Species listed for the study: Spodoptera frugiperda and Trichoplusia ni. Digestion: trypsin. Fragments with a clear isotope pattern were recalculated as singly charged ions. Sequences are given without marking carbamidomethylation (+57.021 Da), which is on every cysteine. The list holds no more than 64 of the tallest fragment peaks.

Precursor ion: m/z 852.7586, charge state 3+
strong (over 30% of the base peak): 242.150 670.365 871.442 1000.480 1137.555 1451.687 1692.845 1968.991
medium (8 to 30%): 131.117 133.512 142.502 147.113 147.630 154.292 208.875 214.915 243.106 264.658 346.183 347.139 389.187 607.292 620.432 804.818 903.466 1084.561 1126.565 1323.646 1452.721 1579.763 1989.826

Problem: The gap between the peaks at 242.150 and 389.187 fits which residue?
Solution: Between the peaks lies a gap of 147.037, matching methionine (M) with oxidation, for which the residue mass is 147.035.

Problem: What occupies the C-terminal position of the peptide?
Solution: It is arginine (R).

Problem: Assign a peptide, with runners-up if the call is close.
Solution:
1) IQM[+15.9949]AQYLLQQSVHESNPNLGGGR (0.99)

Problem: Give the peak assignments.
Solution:
| m/z | ion |
|---|---|
| 242.150 | b2 |
| 346.183 | y4 |
| 347.139 | int QM[+15.9949]A |
| 389.187 | b3 |
| 670.365 | y7 |
| 871.442 | y9 |
| 903.466 | y17²⁺ |
| 1000.480 | y10 |
| 1084.561 | y20²⁺ |
| 1137.555 | y11 |
| 1323.646 | y13 |
| 1451.687 | y14 |
| 1579.763 | y15 |
| 1692.845 | y16 |
| 1968.991 | y18 |

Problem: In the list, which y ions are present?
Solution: y4, y7, y9, y10, y11, y13, y14, y15, y16, y17, y18 and y20.